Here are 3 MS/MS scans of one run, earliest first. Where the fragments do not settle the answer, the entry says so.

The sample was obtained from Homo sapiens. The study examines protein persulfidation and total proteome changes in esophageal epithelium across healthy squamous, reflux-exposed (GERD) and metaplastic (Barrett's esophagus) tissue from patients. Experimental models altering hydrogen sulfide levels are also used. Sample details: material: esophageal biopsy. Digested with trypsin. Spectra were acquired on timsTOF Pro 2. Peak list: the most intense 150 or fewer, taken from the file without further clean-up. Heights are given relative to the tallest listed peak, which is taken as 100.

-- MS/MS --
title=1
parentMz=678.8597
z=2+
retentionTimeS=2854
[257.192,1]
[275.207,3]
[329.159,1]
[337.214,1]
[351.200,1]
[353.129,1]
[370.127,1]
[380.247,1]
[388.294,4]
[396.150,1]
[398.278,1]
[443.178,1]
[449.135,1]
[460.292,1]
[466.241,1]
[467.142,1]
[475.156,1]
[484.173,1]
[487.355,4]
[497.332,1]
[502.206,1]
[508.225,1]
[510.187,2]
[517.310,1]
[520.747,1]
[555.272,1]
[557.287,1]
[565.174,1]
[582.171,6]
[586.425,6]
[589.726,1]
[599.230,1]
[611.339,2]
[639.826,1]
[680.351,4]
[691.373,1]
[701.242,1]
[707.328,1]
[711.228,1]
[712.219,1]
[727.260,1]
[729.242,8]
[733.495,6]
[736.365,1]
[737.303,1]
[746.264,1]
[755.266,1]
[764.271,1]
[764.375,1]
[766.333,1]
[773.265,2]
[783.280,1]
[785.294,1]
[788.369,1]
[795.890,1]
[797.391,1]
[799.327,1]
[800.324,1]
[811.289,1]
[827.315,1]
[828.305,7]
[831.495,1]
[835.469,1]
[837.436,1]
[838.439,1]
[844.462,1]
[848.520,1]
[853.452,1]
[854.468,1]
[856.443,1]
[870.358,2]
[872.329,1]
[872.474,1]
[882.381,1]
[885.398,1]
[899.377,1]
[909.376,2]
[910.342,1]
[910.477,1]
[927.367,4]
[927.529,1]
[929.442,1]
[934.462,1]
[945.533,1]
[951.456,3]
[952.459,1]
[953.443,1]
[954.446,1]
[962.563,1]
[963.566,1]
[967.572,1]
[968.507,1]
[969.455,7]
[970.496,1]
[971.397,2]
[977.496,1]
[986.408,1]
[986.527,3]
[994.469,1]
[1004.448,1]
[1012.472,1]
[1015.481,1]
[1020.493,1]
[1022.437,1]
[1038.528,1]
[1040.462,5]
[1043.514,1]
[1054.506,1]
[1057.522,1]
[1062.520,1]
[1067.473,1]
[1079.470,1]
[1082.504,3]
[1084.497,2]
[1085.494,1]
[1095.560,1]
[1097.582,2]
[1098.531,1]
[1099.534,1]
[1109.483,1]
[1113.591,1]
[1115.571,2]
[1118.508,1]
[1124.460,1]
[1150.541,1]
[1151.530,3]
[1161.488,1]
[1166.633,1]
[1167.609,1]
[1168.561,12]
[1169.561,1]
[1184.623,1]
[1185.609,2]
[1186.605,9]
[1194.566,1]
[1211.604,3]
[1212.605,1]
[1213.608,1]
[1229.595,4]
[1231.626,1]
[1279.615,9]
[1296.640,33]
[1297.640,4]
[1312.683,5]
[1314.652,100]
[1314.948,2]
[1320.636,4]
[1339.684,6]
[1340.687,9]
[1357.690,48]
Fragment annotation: 275.207 [y2], 388.294 [y3], 487.355 [y4], 586.425 [y5], 733.495 [y6], 831.495 [y7-NH3], 848.520 [y7], 870.358 [b8], 945.533 [y8-NH3], 962.563 [y8], 963.566 [y8 M+1], 1082.504 [b10], 1113.591 [y9], 1184.623 [y10]
Best hit: TAAENDFVVLKK with a sodium ion in place of a proton (+21.982 Da); the site is not settled
Estimated confidence: 0.40
Alternative assignments: nothing close

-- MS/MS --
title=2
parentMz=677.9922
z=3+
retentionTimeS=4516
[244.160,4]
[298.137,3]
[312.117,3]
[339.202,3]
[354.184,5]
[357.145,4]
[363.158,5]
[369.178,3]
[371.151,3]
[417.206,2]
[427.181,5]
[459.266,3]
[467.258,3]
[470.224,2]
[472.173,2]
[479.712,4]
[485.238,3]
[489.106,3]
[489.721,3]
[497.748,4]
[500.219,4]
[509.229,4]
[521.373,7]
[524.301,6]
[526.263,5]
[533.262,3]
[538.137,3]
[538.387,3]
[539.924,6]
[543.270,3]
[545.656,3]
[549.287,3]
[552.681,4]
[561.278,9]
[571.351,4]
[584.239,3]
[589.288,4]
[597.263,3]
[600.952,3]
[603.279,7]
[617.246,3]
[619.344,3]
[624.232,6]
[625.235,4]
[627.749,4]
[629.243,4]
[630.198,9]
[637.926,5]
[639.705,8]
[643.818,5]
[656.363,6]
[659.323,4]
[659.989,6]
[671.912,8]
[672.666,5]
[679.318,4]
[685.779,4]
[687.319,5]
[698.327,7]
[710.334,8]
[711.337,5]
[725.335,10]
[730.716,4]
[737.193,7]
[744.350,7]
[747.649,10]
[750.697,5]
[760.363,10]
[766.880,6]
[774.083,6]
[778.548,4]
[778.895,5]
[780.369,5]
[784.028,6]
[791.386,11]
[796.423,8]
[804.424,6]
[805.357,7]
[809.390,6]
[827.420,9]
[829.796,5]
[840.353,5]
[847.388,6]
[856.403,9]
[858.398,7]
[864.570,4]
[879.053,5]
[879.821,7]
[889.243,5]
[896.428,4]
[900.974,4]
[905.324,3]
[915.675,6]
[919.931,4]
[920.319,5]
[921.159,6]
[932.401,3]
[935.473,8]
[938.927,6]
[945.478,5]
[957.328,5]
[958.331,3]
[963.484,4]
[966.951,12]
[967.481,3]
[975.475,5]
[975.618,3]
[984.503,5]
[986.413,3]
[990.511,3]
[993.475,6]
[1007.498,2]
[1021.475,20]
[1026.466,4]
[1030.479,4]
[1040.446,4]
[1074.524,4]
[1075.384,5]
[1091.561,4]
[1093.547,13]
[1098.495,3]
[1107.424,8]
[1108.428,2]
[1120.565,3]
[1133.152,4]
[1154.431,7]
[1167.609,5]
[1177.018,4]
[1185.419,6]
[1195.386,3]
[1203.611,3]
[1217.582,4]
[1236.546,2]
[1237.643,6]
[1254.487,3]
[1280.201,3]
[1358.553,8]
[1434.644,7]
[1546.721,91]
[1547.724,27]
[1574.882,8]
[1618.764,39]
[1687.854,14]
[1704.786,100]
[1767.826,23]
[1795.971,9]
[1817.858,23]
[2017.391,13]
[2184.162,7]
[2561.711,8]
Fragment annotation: 371.151 [int(SAPD)], 427.181 [int(PDVD)], 584.239 [int(DW[+31.9898]HL)], 603.279 [b12++], 698.327 [b7], 725.335 [y12++], 809.390 [y14++], 966.951 [y17++], 993.475 [b10-H2O], 1021.475 [y8], 1546.721 [y13], 1547.724 [y13 M+1], 1704.786 [y15], 1817.858 [y16]
Best hit: VDISAPDVDVHGPDW[+31.9898]HLK
Estimated confidence: 0.60
Alternative assignments: nothing close

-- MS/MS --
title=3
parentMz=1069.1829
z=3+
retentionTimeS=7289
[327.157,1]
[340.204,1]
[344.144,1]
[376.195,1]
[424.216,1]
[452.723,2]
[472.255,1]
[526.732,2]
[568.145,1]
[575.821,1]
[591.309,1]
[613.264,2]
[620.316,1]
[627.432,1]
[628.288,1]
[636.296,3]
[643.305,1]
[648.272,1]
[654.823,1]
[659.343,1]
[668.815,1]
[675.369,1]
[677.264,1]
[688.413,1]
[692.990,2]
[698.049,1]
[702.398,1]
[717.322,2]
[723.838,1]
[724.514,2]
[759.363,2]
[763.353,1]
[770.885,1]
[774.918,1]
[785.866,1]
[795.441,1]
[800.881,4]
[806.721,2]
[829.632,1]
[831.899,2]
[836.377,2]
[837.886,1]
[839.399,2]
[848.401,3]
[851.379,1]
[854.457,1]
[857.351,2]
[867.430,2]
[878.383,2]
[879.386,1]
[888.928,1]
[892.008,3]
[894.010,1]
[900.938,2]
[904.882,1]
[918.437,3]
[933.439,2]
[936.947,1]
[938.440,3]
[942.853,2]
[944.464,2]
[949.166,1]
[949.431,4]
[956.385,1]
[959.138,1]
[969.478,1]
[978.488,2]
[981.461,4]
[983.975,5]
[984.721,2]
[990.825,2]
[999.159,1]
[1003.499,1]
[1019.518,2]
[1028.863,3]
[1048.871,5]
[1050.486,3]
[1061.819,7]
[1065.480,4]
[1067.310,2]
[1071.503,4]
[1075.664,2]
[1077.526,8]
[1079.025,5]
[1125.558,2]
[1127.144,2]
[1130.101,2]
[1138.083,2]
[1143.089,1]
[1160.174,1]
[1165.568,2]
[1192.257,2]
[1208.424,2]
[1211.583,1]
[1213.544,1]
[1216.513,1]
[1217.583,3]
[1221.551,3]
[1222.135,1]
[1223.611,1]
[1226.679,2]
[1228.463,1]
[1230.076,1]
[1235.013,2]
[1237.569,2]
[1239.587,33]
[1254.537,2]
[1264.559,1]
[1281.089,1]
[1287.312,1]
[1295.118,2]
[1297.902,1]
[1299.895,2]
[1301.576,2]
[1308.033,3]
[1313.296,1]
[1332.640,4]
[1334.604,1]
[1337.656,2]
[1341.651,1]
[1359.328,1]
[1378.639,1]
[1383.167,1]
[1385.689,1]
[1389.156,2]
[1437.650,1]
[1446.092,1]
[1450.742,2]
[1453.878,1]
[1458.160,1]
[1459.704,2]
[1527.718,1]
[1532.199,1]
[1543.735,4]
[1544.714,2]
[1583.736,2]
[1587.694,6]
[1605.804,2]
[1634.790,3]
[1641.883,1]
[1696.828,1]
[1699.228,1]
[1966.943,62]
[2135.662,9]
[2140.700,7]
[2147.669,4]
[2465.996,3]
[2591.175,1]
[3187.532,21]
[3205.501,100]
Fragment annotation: 424.216 [int(PPTAG)], 591.309 [b5], 620.316 [y5], 668.815 [b11++], 723.838 [y13++], 759.363 [b13-NH3++], 763.353 [y14-H2O++], 800.881 [y15++], 831.899 [b15++], 848.401 [b7], 878.383 [y7], 879.386 [y7 M+1], 949.431 [y8], 983.975 [y19++], 1050.486 [y9], 1211.583 [a10], 1217.583 [y11-NH3], 1239.587 [b10], 1543.735 [y14], 1583.736 [y15-NH3], 1966.943 [y19], 3205.501 [prec]
Best hit: KSDLFQEDLYPPTAGPDPALTAEEW[+31.9898]LGGR
Estimated confidence: 0.35
Alternative assignments: nothing close